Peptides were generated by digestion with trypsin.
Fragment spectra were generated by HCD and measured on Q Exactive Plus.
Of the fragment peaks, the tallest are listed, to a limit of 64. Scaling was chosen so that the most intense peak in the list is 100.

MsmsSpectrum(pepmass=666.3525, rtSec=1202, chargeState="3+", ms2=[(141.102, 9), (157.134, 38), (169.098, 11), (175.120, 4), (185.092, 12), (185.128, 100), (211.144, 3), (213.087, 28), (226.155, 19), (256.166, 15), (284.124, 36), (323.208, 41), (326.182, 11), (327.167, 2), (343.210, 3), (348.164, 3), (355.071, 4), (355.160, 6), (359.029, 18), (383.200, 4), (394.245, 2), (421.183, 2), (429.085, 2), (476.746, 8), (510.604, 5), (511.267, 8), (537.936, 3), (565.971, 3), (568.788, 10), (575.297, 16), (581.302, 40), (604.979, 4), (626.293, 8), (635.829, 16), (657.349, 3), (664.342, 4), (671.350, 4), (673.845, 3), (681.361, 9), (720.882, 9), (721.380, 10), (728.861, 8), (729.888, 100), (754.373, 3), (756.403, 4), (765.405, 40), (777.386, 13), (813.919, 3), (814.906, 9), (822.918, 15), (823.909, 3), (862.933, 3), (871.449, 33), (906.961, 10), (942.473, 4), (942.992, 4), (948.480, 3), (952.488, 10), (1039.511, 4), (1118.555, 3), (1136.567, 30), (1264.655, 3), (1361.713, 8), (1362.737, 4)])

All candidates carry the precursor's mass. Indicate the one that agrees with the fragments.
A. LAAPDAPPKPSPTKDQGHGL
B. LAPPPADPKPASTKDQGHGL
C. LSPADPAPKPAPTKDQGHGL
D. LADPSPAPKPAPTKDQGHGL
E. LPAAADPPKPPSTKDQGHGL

Answer A: LAAPDAPPKPSPTKDQGHGL. Tally of matched b and y ions: 21 for A, 8 for B, 9 for C, 11 for D and 15 for E.

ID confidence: 0.99
Matched peaks: 729.888 -> y14++; 185.128 -> b2; 323.208 -> int(PPK); 581.302 -> y17+++; 765.405 -> y15++; 157.134 -> a2; 284.124 -> int(APD); 871.449 -> y17++; 1136.567 -> y11; 213.087 -> int(PD); 226.155 -> int(PK); 822.918 -> y16++; 256.166 -> b3; 185.092 -> int(PS); 326.182 -> y3; 169.098 -> int(AP); 721.380 -> y14-NH3++; 568.788 -> y11++; 906.961 -> y18++; 952.488 -> y9; 141.102 -> int(AP-CO); 681.361 -> y13++; 720.882 -> y14-H2O++; 511.267 -> y5; 476.746 -> y9++; 1361.713 -> y13; 626.293 -> y6; 355.160 -> int(AAPD); 756.403 -> y15-H2O++; 604.979 -> y18+++; 1039.511 -> y10; 383.200 -> y4; 942.473 -> y19++; 813.919 -> y16-H2O++; 862.933 -> y17-NH3++; 1264.655 -> y12; 1118.555 -> y11-H2O; 754.373 -> y7; 394.245 -> int(APPK)